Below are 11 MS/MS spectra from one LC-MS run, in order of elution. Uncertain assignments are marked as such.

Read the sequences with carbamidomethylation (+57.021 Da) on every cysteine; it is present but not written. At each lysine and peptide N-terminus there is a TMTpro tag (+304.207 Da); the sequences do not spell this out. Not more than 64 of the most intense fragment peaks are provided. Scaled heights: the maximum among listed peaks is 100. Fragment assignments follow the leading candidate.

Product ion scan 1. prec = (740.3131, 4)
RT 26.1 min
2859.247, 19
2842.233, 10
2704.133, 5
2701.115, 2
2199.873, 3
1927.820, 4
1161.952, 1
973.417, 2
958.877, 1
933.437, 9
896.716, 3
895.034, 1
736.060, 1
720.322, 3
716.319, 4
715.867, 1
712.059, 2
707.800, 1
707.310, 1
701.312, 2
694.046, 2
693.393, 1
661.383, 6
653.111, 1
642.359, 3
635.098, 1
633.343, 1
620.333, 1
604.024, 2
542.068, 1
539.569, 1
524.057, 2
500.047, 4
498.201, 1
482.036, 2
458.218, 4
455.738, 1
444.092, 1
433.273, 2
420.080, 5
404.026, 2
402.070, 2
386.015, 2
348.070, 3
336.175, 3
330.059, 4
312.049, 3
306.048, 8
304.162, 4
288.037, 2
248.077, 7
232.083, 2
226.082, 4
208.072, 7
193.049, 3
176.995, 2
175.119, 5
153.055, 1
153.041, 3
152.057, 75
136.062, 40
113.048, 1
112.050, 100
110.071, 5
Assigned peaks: 175.119 = y1 +R | 304.162 = y2 +E | 433.273 = b1 +Q | 661.383 = b3 +LD | 973.417 = b14 2+ | 458.218 = y7-H3PO4 2+ | 498.201 = y7-H2O 2+ | 2199.873 = y18-H3PO4 | 707.310 = b10-NH3 2+ | 1927.820 = b14-H2O | 736.060 = precursor-NH3 4+ | 110.071 = Imm-H
Best match: QLDHESDDADREDDERS(+79.97)QEER - 0.65; or QLDHES(+79.97)DDADREDDERSQEER - 0.25

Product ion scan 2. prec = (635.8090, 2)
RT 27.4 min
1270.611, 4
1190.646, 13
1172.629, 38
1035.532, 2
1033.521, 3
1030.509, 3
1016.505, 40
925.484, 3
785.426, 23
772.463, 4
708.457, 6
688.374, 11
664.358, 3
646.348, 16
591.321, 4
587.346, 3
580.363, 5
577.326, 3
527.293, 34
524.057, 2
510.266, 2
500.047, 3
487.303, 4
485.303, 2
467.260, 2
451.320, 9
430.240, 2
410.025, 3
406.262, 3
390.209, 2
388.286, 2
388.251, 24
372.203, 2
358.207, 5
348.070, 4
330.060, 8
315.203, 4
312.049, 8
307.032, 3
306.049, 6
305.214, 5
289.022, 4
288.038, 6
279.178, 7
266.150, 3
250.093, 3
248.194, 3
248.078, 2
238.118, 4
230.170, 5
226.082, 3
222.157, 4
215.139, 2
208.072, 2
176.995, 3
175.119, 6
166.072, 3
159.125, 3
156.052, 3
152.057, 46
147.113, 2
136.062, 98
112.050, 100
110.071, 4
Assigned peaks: 175.119 = y1 +R | 430.240 = y4 +PGT | 527.293 = y5 +P | 577.326 = b4 | 510.266 = y5-NH3 | 646.348 = b5-H3PO4 | 1270.611 = precursor | 305.214 = tag ion
Best match: SGAGS(+79.97)PPGTR - 0.90

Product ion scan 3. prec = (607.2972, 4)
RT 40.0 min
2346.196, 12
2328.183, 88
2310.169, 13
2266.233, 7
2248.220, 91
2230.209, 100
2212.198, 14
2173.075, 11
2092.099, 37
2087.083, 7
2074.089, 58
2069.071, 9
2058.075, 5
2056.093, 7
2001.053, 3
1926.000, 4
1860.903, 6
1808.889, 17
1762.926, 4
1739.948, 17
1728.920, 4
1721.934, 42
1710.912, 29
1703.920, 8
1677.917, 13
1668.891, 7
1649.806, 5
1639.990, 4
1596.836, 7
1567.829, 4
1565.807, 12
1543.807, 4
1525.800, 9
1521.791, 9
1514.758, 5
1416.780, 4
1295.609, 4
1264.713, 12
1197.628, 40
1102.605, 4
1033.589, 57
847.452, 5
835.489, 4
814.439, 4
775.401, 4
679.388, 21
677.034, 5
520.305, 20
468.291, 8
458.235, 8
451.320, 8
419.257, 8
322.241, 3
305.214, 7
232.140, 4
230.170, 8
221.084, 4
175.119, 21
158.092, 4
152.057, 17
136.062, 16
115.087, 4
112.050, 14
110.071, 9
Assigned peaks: 175.119 = y1 +R | 468.291 = y4 +PPV | 679.388 = y6 +PN | 835.489 = y7 +R | 1033.589 = y9 +PT | 1514.758 = y13 | 419.257 = b2 +GG | 520.305 = b3 +T | 158.092 = y1-NH3 | 1102.605 = y10-H3PO4 | 1416.780 = y13-H3PO4 | 1808.889 = y17-H3PO4 | 814.439 = b7-H3PO4 | 1295.609 = b11-H3PO4 | 1649.806 = b14-H3PO4 | 1860.903 = b16-H3PO4 | 305.214 = tag ion
Best match: GGTPAGS(+79.97)TRGS(+79.97)PTRPNPPVR - 0.80; or GGTPAGST(+79.97)RGS(+79.97)PTRPNPPVR - 0.05; or something else - 0.15

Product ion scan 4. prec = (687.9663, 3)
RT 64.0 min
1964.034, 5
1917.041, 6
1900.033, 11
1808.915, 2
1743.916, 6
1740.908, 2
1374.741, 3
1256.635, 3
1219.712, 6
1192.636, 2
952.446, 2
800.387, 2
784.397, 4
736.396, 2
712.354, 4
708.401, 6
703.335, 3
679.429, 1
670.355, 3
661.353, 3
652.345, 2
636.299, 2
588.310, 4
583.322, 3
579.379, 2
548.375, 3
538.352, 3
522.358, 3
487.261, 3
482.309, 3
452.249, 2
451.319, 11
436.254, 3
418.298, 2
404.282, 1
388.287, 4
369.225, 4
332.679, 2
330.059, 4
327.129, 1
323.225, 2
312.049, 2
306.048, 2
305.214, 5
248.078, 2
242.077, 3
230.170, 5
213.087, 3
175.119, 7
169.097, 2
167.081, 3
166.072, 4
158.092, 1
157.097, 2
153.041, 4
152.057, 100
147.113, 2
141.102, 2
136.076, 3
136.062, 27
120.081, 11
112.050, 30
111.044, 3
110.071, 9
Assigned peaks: 175.119 = y1 +R | 436.254 = b1 +M | 583.322 = b2 +F | 670.355 = b3 +S | 784.397 = b4 +N | 158.092 = y1-NH3 | 652.345 = b3-H2O | 110.071 = Imm-H | 120.081 = Imm-F | 305.214 = tag ion
Best match: MFSNPDNGS(+79.97)PAM(+15.99)THR - 0.70; or MFSNPDNGSPAM(+15.99)T(+79.97)HR - 0.10; or MFSNP(+15.99)DNGS(+79.97)PAMTHR - 0.05

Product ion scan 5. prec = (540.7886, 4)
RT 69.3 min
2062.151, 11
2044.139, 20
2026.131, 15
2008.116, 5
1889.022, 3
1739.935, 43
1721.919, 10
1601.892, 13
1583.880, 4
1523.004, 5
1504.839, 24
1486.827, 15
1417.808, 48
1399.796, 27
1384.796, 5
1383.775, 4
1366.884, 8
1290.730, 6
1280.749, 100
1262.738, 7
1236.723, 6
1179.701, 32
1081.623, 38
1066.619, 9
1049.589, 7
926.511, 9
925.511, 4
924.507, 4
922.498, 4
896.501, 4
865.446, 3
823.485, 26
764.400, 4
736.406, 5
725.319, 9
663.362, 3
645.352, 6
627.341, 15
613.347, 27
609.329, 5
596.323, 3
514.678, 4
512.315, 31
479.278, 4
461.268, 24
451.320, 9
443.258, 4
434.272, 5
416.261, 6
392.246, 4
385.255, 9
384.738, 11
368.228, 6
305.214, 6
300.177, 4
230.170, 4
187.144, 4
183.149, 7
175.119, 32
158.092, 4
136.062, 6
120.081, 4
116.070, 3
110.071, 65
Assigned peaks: 175.119 = y1 +R | 385.255 = y3 +PI | 613.347 = y5 +PM | 823.485 = y7 +PI | 1066.619 = y9 +SR | 1179.701 = y10 +I | 1280.749 = y11 +T | 1417.808 = y12 +H | 1504.839 = y13 +S | 1601.892 = y14 +P | 392.246 = b1 +S | 158.092 = y1-NH3 | 368.228 = y3-NH3 | 596.323 = y5-NH3 | 1049.589 = y9-NH3 | 1262.738 = y11-H2O | 1399.796 = y12-H2O | 1486.827 = y13-H2O | 1583.880 = y14-H2O | 461.268 = b2-H3PO4 | 645.352 = b4-H3PO4 | 725.319 = b4-H2O | 110.071 = Imm-H | 305.214 = tag ion
Best match: SS(+79.97)PSHTISRPIPMPIR - 0.80; or SSPSHT(+79.97)ISRPIPMPIR - 0.15

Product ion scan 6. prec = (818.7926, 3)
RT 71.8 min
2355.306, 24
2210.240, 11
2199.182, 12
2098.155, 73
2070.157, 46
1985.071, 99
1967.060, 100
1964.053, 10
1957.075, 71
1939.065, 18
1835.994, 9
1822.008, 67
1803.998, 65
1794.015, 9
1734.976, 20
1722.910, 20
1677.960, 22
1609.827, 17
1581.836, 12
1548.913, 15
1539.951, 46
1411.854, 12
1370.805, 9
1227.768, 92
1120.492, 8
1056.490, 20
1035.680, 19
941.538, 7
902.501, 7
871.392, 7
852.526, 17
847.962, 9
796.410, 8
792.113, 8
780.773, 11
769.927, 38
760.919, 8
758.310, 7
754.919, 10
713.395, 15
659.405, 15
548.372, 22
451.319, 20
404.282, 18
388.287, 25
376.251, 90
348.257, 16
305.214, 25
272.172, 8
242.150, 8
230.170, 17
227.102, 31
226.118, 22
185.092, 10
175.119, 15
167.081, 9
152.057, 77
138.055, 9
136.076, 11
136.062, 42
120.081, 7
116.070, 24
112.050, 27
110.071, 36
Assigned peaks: 116.070 = y1 +P | 376.251 = b1 +A | 1227.768 = b6 | 1411.854 = b8 +PS | 1548.913 = b9 +H | 1677.960 = b10 +E | 1734.976 = b11 +G | 1822.008 = b12 +S | 1985.071 = b13 +Y | 2098.155 = b14 +L | 226.118 = y2-H2O | 227.102 = y2-NH3 | 1964.053 = y15-H2O | 1803.998 = b12-H2O | 902.501 = b12-H2O 2+ | 1967.060 = b13-H2O | 348.257 = a1 | 1794.015 = a12 | 1957.075 = a13 | 2070.157 = a14 | 167.081 = internal PS-H2O | 185.092 = internal PS | 242.150 = internal LQ | 852.526 = internal PPPQK | 110.071 = Imm-H | 136.076 = Imm-Y | 305.214 = tag ion
Best match: APPPQKPSHEGSYLLQP - 0.99

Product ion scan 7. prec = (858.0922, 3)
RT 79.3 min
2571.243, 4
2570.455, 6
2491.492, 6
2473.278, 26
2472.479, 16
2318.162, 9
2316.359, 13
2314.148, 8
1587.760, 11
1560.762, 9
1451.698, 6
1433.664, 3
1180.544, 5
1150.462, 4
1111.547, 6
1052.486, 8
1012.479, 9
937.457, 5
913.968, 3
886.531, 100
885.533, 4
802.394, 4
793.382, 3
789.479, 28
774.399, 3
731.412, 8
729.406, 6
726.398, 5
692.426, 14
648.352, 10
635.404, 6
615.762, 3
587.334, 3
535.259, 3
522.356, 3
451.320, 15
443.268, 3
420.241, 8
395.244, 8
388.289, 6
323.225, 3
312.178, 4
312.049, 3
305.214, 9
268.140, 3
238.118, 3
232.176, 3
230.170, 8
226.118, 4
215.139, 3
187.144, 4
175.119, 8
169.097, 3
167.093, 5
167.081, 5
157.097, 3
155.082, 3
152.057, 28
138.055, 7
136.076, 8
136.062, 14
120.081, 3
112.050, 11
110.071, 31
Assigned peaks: 451.320 = y1 +K | 635.404 = y3 +PS | 692.426 = y4 +G | 789.479 = y5 +P | 395.244 = y5 2+ | 886.531 = y6 +P | 420.241 = b1 +D | 648.352 = b3 +LD | 1150.462 = b7 | 913.968 = y15-H3PO4 2+ | 774.399 = b5-H3PO4 | 937.457 = b6-H3PO4 | 1052.486 = b7-H3PO4 | 1180.544 = b8-H3PO4 | 1451.698 = b11-H3PO4 | 1012.479 = b17-H3PO4 2+ | 155.082 = internal PG | 187.144 = internal LT-CO | 215.139 = internal LT | 110.071 = Imm-H | 136.076 = Imm-Y | 305.214 = tag ion
Best match: DLDGS(+79.97)YDQLTGHPPGPSK - 0.99

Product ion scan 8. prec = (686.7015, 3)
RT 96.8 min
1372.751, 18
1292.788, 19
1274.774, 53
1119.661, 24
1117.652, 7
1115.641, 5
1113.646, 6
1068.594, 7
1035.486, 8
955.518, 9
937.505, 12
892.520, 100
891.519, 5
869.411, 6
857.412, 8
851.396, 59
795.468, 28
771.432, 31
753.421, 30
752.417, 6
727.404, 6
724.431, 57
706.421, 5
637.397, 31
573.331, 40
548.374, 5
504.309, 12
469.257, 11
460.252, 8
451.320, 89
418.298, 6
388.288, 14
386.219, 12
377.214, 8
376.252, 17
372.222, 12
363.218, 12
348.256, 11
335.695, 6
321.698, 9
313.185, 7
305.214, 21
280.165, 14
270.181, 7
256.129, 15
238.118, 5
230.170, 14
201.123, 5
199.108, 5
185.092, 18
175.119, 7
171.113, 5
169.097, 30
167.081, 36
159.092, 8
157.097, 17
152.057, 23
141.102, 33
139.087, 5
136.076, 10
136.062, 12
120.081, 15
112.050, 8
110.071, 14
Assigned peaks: 451.320 = y1 +K | 637.397 = y2 +W | 724.431 = y3 +S | 795.468 = y4 +A | 892.520 = y5 +P | 376.252 = b1 +A | 504.309 = b2 +Q | 869.411 = b5 +S(+79.97)PT | 706.421 = y3-H2O | 573.331 = b3-H3PO4 | 771.432 = b5-H3PO4 | 851.396 = b5-H2O | 955.518 = b7-H3PO4 | 1035.486 = b7-H2O | 1068.594 = b8-H3PO4 | 348.256 = a1 | 141.102 = internal PA-CO | 157.097 = internal PS-CO | 167.081 = internal PS-H2O | 169.097 = internal PA | 171.113 = internal PT-CO | 185.092 = internal PS | 199.108 = internal PT | 201.123 = internal SL | 238.118 = internal PAS-H2O | 256.129 = internal PAS | 159.092 = Imm-W | 305.214 = tag ion
Best match: AQS(+79.97)PTPSLPASWK - 0.99

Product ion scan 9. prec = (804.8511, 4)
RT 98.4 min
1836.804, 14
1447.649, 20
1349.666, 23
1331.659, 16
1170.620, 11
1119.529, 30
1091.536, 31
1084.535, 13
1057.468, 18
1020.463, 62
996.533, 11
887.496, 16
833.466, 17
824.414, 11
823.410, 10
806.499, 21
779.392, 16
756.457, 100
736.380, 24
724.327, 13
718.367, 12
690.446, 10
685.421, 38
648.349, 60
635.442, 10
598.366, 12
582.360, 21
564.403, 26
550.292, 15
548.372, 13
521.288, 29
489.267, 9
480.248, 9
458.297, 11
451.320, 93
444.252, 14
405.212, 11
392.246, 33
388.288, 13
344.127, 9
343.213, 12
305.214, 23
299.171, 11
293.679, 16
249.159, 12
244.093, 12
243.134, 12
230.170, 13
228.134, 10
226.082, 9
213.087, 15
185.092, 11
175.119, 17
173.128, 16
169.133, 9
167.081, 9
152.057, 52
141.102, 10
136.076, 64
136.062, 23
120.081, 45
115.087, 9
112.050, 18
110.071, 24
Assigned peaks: 175.119 = y1 +R | 392.246 = b1 +S | 521.288 = b2 +E | 736.380 = b4 +QS | 823.410 = b5 +S | 1057.468 = b7 +M(+15.99)S | 718.367 = b4-H2O | 110.071 = Imm-H | 120.081 = Imm-F | 305.214 = tag ion
Best match: SEQSSM(+15.99)SIEFGQES(+79.97)PEHSLAMDFSR - 0.40; or SEQSSM(+15.99)SIEFGQESPEHS(+79.97)LAMDFSR - 0.25; or SEQSSMSIEFGQES(+79.97)PEHSLAM(+15.99)DFSR - 0.10; or SEQSSM(+15.99)SIEFGQESPEHSLAMDFS(+79.97)R - 0.05; or something else - 0.20

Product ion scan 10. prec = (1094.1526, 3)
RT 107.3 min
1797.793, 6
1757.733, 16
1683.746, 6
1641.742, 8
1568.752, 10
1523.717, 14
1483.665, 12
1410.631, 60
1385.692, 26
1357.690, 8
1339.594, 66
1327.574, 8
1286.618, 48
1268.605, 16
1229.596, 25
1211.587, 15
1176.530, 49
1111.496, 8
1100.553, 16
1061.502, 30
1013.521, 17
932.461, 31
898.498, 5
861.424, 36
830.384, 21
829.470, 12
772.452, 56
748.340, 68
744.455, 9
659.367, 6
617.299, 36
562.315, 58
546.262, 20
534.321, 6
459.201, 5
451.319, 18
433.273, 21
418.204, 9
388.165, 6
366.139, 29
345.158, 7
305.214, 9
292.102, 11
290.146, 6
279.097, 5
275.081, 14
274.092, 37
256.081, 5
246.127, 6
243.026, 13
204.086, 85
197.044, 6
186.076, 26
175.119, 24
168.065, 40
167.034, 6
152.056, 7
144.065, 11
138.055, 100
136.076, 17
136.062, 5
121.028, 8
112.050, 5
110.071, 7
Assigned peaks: 175.119 = y1 +R | 290.146 = y2 +D | 418.204 = y3 +Q | 546.262 = y4 +Q | 617.299 = y5 +A | 748.340 = y6 +M | 861.424 = y7 +I | 932.461 = y8 +A | 1061.502 = y9 +E | 1176.530 = y10 +D | 1339.594 = y11 +Y | 1410.631 = y12 +A | 1523.717 = y13 +L | 1683.746 = y14 +C | 1797.793 = y15 +N | 433.273 = b1 +Q | 562.315 = b2 +E | 659.367 = b3 +P | 772.452 = b4 +L | 829.470 = b5 +G | 1111.496 = b7 +S(+79.97)D | 1327.574 = b9 +SE | 1483.665 = b11 +GV | 1757.733 = b13 +NC | 898.498 = b6-H3PO4 | 1013.521 = b7-H3PO4 | 1100.553 = b8-H3PO4 | 1229.596 = b9-H3PO4 | 1286.618 = b10-H3PO4 | 1385.692 = b11-H3PO4 | 534.321 = a2 | 744.455 = a4 | 275.081 = internal NC | 279.097 = internal YD | 345.158 = internal CLA | 388.165 = internal NCL | 459.201 = internal NCLA | 136.076 = Imm-Y | 305.214 = tag ion
Best match: QEPLGS(+79.97)DSEGVNCLAYDEAIMAQQDR - 0.95

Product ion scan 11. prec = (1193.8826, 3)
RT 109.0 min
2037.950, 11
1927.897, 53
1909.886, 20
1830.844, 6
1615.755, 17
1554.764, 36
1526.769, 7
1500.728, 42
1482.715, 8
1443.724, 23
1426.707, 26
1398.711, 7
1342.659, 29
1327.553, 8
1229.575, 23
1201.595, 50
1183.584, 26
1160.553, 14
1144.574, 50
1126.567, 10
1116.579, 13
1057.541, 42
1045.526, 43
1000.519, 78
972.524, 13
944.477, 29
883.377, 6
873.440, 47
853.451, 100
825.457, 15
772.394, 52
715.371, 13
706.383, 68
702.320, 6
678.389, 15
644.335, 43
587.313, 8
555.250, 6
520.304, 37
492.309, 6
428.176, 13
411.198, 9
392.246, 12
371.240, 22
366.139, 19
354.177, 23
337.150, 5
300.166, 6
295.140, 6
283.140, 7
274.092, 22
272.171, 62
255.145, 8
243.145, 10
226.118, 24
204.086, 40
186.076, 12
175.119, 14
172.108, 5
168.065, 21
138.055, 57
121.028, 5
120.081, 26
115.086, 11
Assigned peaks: 175.119 = y1 +R | 272.171 = y2 +P | 371.240 = y3 +V | 587.313 = y5 +SE | 644.335 = y6 +G | 715.371 = y7 +A | 772.394 = y8 +G | 873.440 = y9 +T | 944.477 = y10 +A | 1045.526 = y11 +T | 1160.553 = y12 +D | 1327.553 = y13 +S(+79.97) | 392.246 = b1 +S | 520.304 = b3 +GA | 706.383 = b4 +W | 853.451 = b5 +F | 1000.519 = b6 +F | 1057.541 = b7 +G | 1144.574 = b8 +S | 1201.595 = b9 +G | 1426.707 = b11 +PQ | 1554.764 = b12 +Q | 255.145 = y2-NH3 | 1229.575 = y13-H3PO4 | 1342.659 = y14-H3PO4 | 1500.728 = y16-H3PO4 | 1615.755 = y17-H3PO4 | 1830.844 = y19-H3PO4 | 1927.897 = y20-H3PO4 | 1126.567 = b8-H2O | 1183.584 = b9-H2O | 492.309 = a3 | 678.389 = a4 | 825.457 = a5 | 972.524 = a6 | 1116.579 = a8 | 1398.711 = a11 | 1526.769 = a12 | 226.118 = internal PQ | 283.140 = internal GPQ | 354.177 = internal PQQ | 411.198 = internal GPQQ | 428.176 = internal PSQD | 120.081 = Imm-F
Best match: SGAWFFGSGPQQPSQDGTLS(+79.97)DTATGAGSEVPR - 0.99

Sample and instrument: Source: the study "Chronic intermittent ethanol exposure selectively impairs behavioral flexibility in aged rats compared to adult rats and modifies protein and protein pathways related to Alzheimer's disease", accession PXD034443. The sample material stems from Rattus norvegicus. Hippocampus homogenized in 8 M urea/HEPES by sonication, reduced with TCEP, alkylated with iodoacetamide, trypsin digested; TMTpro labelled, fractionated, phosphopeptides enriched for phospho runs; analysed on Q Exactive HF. Sample conditions: material: hippocampus; time: young adult (8 weeks old at start); extract: phosphopeptide enrichment; tmt mix: ethanol gavage and water gavage rats; fraction: 10. enzyme=trypsin. The mass spectrometer was Q Exactive HF.